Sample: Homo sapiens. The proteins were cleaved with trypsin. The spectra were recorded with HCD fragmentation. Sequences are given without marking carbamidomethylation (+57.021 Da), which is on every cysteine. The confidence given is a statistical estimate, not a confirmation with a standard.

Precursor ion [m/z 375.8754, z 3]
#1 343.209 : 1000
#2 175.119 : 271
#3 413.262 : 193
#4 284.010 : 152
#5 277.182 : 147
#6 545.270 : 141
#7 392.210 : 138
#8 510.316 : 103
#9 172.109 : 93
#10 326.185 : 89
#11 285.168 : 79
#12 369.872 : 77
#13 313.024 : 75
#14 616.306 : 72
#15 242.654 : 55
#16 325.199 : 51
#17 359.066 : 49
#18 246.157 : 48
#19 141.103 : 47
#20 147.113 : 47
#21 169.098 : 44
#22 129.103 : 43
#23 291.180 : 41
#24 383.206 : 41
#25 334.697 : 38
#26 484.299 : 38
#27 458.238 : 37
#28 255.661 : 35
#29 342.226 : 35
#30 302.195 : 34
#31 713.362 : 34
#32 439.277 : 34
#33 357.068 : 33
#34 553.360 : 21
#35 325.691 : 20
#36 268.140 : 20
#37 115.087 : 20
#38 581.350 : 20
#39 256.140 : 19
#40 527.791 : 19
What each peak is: 175.119 [y(1)] | 246.157 [y(2)] | 343.209 [y(3)] | 172.109 [y(3)(2+)] | 458.238 [y(4)] | 545.270 [y(5)] | 616.306 [y(6)] | 713.362 [y(7)] | 527.791 [y(10)(2+)] | 285.168 [b(3)] | 413.262 [b(4)] | 510.316 [b(5)] | 255.661 [b(5)(2+)] | 581.350 [b(6)] | 291.180 [b(6)(2+)] | 334.697 [b(7)(2+)] | 392.210 [b(8)(2+)] | 325.199 [y(3)-H2O] | 326.185 [y(3)-NH3] | 268.140 [b(3)-NH3] | 325.691 [b(7)-H2O(2+)] | 383.206 [b(8)-H2O(2+)] | 553.360 [a(6)] | 369.872 [p-H2O(3+)] | 141.103 [internal PA-CO] | 169.098 [internal PA] | 342.226 [internal GRK] | 439.277 [internal GRKP]
Candidates, best first:
1) AGRKPASDPAR (confidence 0.99)
Molecular formula: C46H80N18O15
Neutral mass: 1124.604 Da